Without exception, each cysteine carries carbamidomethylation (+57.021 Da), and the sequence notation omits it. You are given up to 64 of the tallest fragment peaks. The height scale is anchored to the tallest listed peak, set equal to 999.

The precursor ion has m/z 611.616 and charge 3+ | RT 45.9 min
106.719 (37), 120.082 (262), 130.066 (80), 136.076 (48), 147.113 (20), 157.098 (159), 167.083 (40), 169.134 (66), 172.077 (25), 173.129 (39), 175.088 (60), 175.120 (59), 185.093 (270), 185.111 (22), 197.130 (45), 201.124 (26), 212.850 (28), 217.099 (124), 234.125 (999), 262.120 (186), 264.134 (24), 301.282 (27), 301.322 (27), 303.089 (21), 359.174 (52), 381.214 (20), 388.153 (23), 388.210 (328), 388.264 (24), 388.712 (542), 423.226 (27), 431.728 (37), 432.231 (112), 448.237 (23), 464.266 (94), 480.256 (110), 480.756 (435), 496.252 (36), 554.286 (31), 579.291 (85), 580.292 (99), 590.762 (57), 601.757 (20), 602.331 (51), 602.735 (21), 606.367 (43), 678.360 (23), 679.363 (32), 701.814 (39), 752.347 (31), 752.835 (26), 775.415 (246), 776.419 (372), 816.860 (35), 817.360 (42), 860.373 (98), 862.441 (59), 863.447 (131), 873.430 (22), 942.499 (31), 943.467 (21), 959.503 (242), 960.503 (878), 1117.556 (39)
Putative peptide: ISETSLPPDMYECLR plus a sodium ion in place of a proton (+21.982 Da), site not determined
Certainty: 0.30
Not ruled out: none of these (confidence 0.70)
Precursor neutral mass: 1831.826 Da
Assigned peaks: {"175.12": "y1", "448.24": "y3", "601.76": "y9²⁺", "701.81": "y11²⁺", "816.86": "y13²⁺", "860.37": "y14²⁺", "201.12": "b2", "173.13": "a2", "136.08": "Imm-Y", "817.36": "y13²⁺ iso1"}

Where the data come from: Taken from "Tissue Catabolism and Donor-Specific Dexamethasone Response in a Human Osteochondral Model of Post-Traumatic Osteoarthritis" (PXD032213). Sample origin: Homo sapiens. Recorded for this sample: material: explant culture medium; clinical group: normal (Collins grade 0-1); treatment: mechanical injury + TNF-alpha/IL-6/sIL-6R; dose: 60% strain impact; 25 ng/mL TNF-alpha + 50 ng/mL IL-6 + 250 ng/mL sIL-6R; time: pooled medium days 3-21; medium: low-glucose phenol red-free DMEM. Protease for the digest: trypsin. Measured on Q Exactive HF-X (HCD).